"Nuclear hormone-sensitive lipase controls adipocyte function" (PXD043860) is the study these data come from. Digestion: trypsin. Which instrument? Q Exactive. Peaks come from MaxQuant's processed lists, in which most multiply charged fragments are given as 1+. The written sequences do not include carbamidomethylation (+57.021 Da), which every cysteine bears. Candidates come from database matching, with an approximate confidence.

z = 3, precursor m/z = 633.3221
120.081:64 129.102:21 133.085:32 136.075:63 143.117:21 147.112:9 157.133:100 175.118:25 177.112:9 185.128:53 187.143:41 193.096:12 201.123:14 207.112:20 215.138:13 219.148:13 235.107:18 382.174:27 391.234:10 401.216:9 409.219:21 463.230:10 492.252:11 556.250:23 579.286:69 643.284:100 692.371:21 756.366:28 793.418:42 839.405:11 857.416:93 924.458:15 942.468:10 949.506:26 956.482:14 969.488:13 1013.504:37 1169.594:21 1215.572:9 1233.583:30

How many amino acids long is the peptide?
17 residues in total.

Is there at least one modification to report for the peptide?
Yes, report oxidation on M14.

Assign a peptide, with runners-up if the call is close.
ALSFFVGYGVTLSM(ox)AYR
Chance of being right: 99%

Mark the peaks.
175.118 -> y1+; 409.219 -> y3+; 556.250 -> y4+; 643.284 -> y5+; 756.366 -> y6+; 857.416 -> y7+; 956.482 -> y8+; 1013.504 -> y9+; 1233.583 -> y11+; 185.128 -> b2+; 942.468 -> b9+; 492.252 -> y4-CH4SO+; 579.286 -> y5-CH4SO+; 692.371 -> y6-CH4SO+; 793.418 -> y7-CH4SO+; 839.405 -> y7-H2O+; 949.506 -> y9-CH4SO+; 1169.594 -> y11-CH4SO+; 1215.572 -> y11-H2O+; 401.216 -> b4-H2O+; 924.458 -> b9-H2O+; 157.133 -> a2+; 187.143 -> internal-TL-CO; 201.123 -> internal-LS; 207.112 -> internal-SF-CO; 215.138 -> internal-TL; 235.107 -> internal-SF; 382.174 -> internal-SFF; 120.081 -> imm F; 136.075 -> imm Y

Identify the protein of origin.
Microsomal glutathione S-transferase 1 (MGST1, P10620), residues 131 to 147.

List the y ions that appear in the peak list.
y1, y3, y4, y5, y6, y7, y8, y9 and y11.

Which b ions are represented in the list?
b2 and b9.